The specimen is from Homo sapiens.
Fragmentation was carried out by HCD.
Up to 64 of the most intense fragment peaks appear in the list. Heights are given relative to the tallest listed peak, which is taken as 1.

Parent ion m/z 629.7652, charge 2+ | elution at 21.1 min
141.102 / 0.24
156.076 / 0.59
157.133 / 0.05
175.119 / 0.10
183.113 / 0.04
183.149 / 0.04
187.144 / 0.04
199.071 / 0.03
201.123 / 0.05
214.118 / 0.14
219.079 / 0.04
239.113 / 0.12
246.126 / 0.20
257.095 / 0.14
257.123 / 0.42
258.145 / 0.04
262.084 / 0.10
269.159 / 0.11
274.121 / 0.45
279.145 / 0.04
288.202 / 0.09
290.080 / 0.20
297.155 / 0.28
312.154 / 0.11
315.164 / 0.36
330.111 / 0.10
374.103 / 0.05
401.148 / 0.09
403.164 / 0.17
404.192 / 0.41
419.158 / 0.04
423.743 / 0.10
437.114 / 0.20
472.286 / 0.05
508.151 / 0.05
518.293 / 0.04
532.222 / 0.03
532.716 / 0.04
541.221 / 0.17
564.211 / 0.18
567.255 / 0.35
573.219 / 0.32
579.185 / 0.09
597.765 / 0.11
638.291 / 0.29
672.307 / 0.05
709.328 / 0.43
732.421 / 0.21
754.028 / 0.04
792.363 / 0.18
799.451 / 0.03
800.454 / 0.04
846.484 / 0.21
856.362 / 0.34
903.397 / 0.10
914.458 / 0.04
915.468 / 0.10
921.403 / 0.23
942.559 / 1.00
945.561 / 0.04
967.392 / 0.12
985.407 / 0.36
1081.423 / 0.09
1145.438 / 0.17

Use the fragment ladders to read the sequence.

At charge 2+, a precursor m/z of 629.7652 gives a neutral mass of 1257.516 Da.

y ladder, starting at 19.018 for water plus a proton, read from the C-terminus:
y1 156.076: +137.058 = H
y2 257.123: +101.047 = T
y3 404.192: +147.069 = F
y4 567.255: +163.063 = Y
y5 638.291: +71.036 = A
y6 709.328: +71.037 = A
y7 856.362: +147.034 = M(+15.99)
y8 985.407: +129.045 = E
y9 1145.438: +160.031 = C(+57.02)
From the final y ion to the full peptide (MH+): 113.09 = L/I

The b series is read from the N-terminus and starts from a proton (1.007):
b2 274.121: +273.114 = a gap, perhaps C(+57.02) + L/I, or S + W
b3 403.164: +129.043 = E

For the matched peptide, IC(+57.02)EM(+15.99)AAYFTH, the calculated mass is 1257.516 Da. The ladders do not distinguish L from I.

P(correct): 99%
Peak assignments: y1 156.076, y2 257.123, y3 404.192, y4 567.255, y5 638.291, y6 709.328, y7 856.362, y8 985.407, y9 1145.438, y9^2+ 573.219, b2 274.121, b3 403.164, y2-H2O 239.113, y7-CH4SO 792.363, y8-CH4SO 921.403, y8-H2O 967.392, y9-CH4SO^2+ 541.221, y9-H2O^2+ 564.211, a2 246.126, precursor-CH4SO^2+ 597.765, internal-M(+15.99)A 219.079, internal-C(+57.02)E-CO 262.084, internal-C(+57.02)E 290.080, internal-EM(+15.99)AA 419.158, internal-C(+57.02)EM(+15.99) 437.114, internal-C(+57.02)EM(+15.99)A 508.151